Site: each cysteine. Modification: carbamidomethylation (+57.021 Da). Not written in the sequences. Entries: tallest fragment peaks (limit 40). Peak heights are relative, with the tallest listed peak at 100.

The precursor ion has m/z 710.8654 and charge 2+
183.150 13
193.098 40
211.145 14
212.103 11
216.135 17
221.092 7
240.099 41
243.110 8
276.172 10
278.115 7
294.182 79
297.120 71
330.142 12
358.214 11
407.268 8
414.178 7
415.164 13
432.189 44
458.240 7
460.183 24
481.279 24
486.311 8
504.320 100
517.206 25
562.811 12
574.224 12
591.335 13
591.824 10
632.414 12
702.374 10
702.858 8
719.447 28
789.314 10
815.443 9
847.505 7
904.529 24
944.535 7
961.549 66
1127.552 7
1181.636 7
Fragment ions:
294.182,y2
407.268,y3
504.320,y4
632.414,y5
719.447,y6
847.505,y7
904.529,y8
961.549,y9
481.279,y9^2
562.811,y10^2
1181.636,y11
240.099,b2
297.120,b3
460.183,b4
517.206,b5
574.224,b6
789.314,b8
1127.552,b11
276.172,y2-H2O
486.311,y4-H2O
212.103,a2
432.189,a4
183.150,int PI-CO
193.098,int GY-CO
211.145,int PI
216.135,int SK
221.092,int GY
243.110,int GGQ
278.115,int GYG
330.142,int GGQS
358.214,int PIF
Sequences that fit:
- (-17.03)-QQGYGGQSKPIFK (99%)
Modifications: cyclisation to pyroglutamate on the N-terminus
Formula: C65H97N17O19
Calculated monoisotopic mass: 1419.7147 Da
Intensity explained: 90%
Bonds covered: 10 of 12
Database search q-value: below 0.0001
From protein: Ribosomal protein L36A (RpL36A, Q5UAQ1)
Precursor neutral mass: 1419.716 Da

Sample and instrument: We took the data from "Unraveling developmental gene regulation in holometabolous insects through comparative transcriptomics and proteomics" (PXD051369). Origin (species): Bombyx mori. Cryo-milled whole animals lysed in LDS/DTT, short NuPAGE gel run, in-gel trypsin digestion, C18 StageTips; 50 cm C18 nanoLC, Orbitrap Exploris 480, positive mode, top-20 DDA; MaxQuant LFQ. Sample details: material: whole animal; time: pupa, day 3 post-pupation; stage: pupa. Proteolysis was carried out with trypsin. Spectra were recorded on Orbitrap Exploris 480 using HCD fragmentation.